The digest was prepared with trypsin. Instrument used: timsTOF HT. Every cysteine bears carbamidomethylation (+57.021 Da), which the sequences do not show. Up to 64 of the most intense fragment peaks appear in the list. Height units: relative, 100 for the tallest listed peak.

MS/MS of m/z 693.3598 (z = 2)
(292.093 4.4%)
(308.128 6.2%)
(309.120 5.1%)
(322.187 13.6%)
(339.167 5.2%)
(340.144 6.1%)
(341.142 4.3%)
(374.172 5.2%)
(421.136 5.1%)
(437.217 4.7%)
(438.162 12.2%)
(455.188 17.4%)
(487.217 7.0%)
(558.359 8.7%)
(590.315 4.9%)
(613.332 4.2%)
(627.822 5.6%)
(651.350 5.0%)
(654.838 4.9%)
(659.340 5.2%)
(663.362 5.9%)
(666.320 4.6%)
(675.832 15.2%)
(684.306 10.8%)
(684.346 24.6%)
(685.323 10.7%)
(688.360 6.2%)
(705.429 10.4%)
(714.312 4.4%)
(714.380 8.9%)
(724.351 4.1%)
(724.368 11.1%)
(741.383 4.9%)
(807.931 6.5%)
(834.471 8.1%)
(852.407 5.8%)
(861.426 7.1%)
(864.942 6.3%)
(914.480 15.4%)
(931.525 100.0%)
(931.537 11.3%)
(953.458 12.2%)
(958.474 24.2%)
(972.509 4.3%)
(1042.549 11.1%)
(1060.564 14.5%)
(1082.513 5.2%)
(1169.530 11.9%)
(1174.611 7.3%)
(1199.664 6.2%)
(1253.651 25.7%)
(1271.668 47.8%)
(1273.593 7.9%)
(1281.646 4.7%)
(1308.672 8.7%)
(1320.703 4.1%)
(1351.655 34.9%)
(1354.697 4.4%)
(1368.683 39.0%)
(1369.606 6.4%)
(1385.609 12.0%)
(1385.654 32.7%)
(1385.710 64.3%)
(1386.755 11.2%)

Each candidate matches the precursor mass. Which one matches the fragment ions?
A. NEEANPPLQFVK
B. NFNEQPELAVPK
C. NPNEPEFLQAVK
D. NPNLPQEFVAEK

Option C, NPNEPEFLQAVK. Number of matched b and y ions: 1 for A, 1 for B, 8 for C and 3 for D.

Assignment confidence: near certain, 99%
Identified fragments: 309.120 (b3-17), 374.172 (int. PEF), 438.162 (b4-17), 455.188 (b4), 558.359 (y5), 627.822 (y11-17(2+)), 684.346 (prec-18(2+)), 705.429 (y6), 714.312 (int. PNEPEF), 834.471 (y7), 931.525 (y8), 1042.549 (y9-18), 1060.564 (y9), 1174.611 (y10), 1253.651 (y11-18), 1271.668 (y11), 1385.710 (prec)